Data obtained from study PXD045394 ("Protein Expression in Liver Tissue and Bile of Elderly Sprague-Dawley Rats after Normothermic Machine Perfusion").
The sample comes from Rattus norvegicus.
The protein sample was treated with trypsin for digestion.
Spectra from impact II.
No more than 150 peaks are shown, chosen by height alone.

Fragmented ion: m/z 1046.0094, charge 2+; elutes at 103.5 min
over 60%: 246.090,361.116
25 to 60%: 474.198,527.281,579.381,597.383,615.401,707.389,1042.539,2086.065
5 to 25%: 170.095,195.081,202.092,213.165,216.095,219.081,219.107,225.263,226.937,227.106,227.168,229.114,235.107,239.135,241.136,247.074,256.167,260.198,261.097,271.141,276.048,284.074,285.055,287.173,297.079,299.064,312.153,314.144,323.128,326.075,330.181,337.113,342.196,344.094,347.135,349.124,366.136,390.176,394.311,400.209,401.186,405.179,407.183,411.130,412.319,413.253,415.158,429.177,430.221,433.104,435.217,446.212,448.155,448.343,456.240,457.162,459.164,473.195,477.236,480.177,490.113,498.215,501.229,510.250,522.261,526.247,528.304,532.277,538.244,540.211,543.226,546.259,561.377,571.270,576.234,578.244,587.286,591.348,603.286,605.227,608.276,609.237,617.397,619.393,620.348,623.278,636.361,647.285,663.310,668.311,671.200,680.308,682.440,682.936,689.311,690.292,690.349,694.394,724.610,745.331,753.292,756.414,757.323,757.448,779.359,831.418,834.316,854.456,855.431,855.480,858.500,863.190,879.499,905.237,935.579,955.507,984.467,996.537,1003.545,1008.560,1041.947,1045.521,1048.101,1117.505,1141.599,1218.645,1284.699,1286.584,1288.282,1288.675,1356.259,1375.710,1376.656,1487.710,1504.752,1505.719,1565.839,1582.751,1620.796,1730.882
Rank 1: NMDLLESFVSTFSFQGLR
Match confidence: confident
Theoretical neutral mass: 2090.0143 Da
Error: -4.8 ppm
Share of listed intensity explained: 25%
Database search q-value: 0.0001
Source protein: Golgi brefeldin A resistant guanine nucleotide exchange factor 1 (Gbf1, F1M8X9)
Position in protein: 761-778
Taxon: Rattus norvegicus
Observed mass: 2090.004 Da
Labelled peaks:
- b2, 246.090
- b3-NH3, 344.094
- b3, 361.116
- b4, 474.198
- internal LESF, 477.236
- b5, 587.286
- y5, 620.348
- y6-NH3, 690.349
- y6, 707.389
- y7, 854.456
- y8, 955.507
- y9, 1042.539
- y10, 1141.599
- y11, 1288.675
- y12, 1375.710
- y13-NH3, 1487.710
- y13, 1504.752
- y15, 1730.882